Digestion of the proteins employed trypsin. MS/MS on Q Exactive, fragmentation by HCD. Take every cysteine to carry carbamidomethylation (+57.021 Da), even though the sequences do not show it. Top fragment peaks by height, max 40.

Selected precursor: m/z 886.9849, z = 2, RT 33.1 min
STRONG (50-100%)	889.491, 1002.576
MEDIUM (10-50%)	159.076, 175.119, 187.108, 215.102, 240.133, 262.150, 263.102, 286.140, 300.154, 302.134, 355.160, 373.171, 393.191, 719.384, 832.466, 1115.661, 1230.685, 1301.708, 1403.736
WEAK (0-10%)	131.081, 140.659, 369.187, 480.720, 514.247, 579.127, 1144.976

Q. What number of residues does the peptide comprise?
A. Length: 17 residues.

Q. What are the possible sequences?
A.
1) ASVDVADLIGLNLVMSR (firm)

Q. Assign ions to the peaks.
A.
y1 175.119
y2 262.150
y3 393.191
y6 719.384
y7 832.466
y8 889.491
y9 1002.576
y10 1115.661
y11 1230.685
y12 1301.708
b2 159.076
b4 373.171
b3-H2O 240.133
b4-H2O 355.160
a2 131.081
int SV 187.108
int VD 215.102
int DVA 286.140
int ADL 300.154
int SVD 302.134

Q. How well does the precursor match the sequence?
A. The theoretical m/z is 886.9824, which gives an error of +2.8 ppm.

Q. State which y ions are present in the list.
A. y1, y2, y3, y6, y7, y8, y9, y10, y11 and y12.